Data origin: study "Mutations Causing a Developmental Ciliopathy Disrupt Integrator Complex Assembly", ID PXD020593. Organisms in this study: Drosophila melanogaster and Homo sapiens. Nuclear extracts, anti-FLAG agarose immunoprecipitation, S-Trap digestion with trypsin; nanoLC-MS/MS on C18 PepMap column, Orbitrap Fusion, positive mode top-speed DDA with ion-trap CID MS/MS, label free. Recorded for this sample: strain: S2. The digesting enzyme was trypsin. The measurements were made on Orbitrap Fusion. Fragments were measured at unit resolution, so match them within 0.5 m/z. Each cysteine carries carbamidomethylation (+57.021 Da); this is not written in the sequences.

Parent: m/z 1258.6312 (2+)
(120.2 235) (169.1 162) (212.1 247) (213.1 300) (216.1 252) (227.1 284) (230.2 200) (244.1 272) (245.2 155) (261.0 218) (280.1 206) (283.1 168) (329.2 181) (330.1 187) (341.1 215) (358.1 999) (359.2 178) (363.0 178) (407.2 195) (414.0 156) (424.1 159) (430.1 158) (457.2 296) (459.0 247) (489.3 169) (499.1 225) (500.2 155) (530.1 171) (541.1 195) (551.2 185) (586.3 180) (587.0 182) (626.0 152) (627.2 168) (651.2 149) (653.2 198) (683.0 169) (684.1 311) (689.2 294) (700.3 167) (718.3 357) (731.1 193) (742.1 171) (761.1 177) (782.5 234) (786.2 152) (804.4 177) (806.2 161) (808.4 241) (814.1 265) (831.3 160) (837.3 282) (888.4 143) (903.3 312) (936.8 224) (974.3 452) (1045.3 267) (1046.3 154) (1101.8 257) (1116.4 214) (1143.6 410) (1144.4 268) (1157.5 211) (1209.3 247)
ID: DPEASSSSAAAAAGTVAQILGGFVPNK
Confidence in the match: firm, 99%
Other possibilities: none close
Modified residues: none
Chemical formula: C108H174N30O39
Calculated mass: 2515.2554 Da
Precursor error: -3.0 ppm
Bond coverage: 14 of 26
From protein: ATP-dependent RNA helicase DHX15 homolog (Dhx15, Q7K3M5)
Protein positions: 19-45
Species: Drosophila melanogaster
Neutral mass: 2515.248 Da
Order taken from the database: D1-P2, E3-S5, G14-V16, A17-I19, G21-F23, N26-K27
Assigned peaks: [(213.1, "b2"), (244.1, "y2-NH3"), (261.0, "y2"), (341.1, "y3-NH3"), (358.1, "y3"), (359.2, "y3 iso1"), (457.2, "y4"), (500.2, "b5"), (586.3, "y5-H2O"), (587.0, "b6"), (700.3, "y7-H2O"), (718.3, "y7"), (761.1, "b8"), (831.3, "y8"), (903.3, "b10"), (974.3, "b11"), (1045.3, "b12"), (1046.3, "b12 iso1"), (1116.4, "b13"), (1143.6, "y11"), (1144.4, "y11 iso1")]